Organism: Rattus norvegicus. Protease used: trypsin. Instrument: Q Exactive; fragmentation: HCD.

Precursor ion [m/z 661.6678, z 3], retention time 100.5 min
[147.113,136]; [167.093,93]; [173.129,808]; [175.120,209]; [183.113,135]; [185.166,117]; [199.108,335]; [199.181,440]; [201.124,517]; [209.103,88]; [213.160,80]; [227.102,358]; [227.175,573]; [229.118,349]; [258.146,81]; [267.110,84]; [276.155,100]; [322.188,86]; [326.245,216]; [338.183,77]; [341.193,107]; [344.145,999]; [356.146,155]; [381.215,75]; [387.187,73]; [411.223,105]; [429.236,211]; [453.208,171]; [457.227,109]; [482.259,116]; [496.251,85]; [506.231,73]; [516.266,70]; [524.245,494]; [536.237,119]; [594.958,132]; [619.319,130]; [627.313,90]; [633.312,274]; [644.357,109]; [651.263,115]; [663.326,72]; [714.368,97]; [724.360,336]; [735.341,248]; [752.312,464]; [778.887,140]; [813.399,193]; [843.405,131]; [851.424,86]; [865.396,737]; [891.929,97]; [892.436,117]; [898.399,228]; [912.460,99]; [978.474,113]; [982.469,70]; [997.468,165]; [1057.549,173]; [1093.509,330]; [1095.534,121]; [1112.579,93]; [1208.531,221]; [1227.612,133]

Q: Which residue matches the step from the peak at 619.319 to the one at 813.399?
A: Subtraction gives 194.080, which matches the residue mass of histidine (H) with carbamidomethylation (194.080).

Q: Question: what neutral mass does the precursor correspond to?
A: Applying (m/z − 1.00728) × 3 yields 1981.982 Da.

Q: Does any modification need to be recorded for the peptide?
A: Yes. Modification list: carbamidomethylation on H12.

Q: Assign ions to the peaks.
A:
147.113 y1
173.129 a2
183.113 b2-H2O
201.124 b2
356.146 int PEE
381.215 y3
482.259 y4
594.958 y15(3+)
619.319 y5
714.368 y12(2+)
778.887 y13(2+)
813.399 y6
843.405 y14(2+)
891.929 y15(2+)
892.436 y15(2+) M+1
912.460 y7
1112.579 y9
1227.612 y10

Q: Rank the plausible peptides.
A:
- SLPEETVDSIVH[+57.0215]HTSFK | 90%